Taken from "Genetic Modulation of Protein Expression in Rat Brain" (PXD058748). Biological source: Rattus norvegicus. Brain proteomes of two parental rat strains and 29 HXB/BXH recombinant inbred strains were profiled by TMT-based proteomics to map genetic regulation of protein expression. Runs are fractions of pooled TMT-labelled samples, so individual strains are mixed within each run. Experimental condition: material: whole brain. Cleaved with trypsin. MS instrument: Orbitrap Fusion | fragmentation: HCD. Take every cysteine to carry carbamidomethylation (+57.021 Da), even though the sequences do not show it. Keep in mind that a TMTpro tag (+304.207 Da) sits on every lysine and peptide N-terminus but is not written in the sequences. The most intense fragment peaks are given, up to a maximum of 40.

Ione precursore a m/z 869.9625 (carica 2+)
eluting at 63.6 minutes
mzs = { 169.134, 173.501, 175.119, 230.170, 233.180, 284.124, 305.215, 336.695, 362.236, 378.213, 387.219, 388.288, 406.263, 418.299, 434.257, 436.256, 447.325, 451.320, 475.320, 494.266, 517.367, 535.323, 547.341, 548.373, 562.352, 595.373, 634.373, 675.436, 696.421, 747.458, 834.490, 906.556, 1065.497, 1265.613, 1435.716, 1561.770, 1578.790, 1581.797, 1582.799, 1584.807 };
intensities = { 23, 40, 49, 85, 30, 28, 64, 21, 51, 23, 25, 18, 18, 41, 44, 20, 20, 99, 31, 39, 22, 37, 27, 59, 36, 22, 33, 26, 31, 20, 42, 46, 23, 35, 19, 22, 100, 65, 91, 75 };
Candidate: GLSISGNGPCLGFR
Estimated confidence: probable, 90%
Modifications: only the fixed ones; Chemical formula: C69[13C]7H124N20[15N]2O22S; Monoisotopic mass: 1737.9157 Da; Error: -3.0 ppm; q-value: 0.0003; Protein: Long-chain-fatty-acid--CoA ligase 6 (Acsl6, P33124); Position in protein: 99-112; Stretches of unproven order: S5-F13
Labelled peaks: y1 at 175.119 | cleaved tag at 305.215 | b1 at 362.236 | a2 at 447.325 | b2 at 475.320 | b3 at 562.352 | b4 at 675.436